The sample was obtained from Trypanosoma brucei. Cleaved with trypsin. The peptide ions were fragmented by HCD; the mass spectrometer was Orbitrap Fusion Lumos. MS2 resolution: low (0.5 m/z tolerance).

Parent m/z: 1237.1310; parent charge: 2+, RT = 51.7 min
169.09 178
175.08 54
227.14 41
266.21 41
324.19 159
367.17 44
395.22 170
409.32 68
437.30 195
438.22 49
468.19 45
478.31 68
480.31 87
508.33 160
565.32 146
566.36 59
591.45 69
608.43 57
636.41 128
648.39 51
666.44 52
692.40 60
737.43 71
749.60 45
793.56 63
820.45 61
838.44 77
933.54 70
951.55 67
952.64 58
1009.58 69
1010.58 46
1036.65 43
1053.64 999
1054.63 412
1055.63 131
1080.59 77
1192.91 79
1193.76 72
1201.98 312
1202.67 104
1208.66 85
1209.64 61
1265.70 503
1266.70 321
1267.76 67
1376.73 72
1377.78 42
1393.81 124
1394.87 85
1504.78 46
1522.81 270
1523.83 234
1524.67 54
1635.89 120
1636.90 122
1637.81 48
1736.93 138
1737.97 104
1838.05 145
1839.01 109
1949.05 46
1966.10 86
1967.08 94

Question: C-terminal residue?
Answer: R, that is, arginine.

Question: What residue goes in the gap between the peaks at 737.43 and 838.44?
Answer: The difference is 101.01, which corresponds to threonine (T), residue mass 101.05.

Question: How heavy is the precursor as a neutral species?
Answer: Neutral mass = 2 × (m/z − 1.00728) = 2472.247 Da.

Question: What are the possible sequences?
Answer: APPEIQTTIEQPDPYTTITTTR (prob. 99%)

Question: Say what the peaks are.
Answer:
| m/z | ion |
|---|---|
| 169.09 | b2 |
| 175.08 | y1 |
| 266.21 | b3 |
| 367.17 | a4 |
| 395.22 | b4 |
| 478.31 | y4 |
| 480.31 | a5 |
| 508.33 | b5 |
| 591.45 | y5 |
| 608.43 | a6 |
| 636.41 | b6 |
| 692.40 | y6 |
| 737.43 | b7 |
| 793.56 | y7 |
| 820.45 | b8-H2O |
| 838.44 | b8 |
| 933.54 | b9-H2O |
| 951.55 | b9 |
| 1036.65 | y9-NH3 |
| 1053.64 | y9 |
| 1054.63 | y9 isotope |
| 1080.59 | b10 |
| 1201.98 | y21^2 |
| 1208.66 | b11 |
| 1209.64 | b11 isotope |
| 1265.70 | y11 |
| 1266.70 | y11 isotope |
| 1376.73 | y12-NH3 |
| 1377.78 | y12-NH3 isotope |
| 1393.81 | y12 |
| 1394.87 | y12 isotope |
| 1504.78 | y13-H2O |
| 1522.81 | y13 |
| 1523.83 | y13 isotope |
| 1635.89 | y14 |
| 1636.90 | y14 isotope |
| 1736.93 | y15 |
| 1737.97 | y15 isotope |
| 1838.05 | y16 |
| 1839.01 | y16 isotope |
| 1949.05 | y17-NH3 |
| 1966.10 | y17 |
| 1967.08 | y17 isotope |

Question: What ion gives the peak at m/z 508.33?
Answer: The signal at m/z 508.33 corresponds to b5, namely the first 5 residues (APPEI), charge 1+.

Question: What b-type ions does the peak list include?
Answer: b2, b3, b4, b5, b6, b7, b8, b9, b10 and b11.

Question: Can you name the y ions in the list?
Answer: y1, y4, y5, y6, y7, y9, y11, y12, y13, y14, y15, y16, y17 and y21.

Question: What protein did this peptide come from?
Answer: Flagellar radial spoke component, putative (Tb11.02.2060, Q385W9), residues 102 to 123.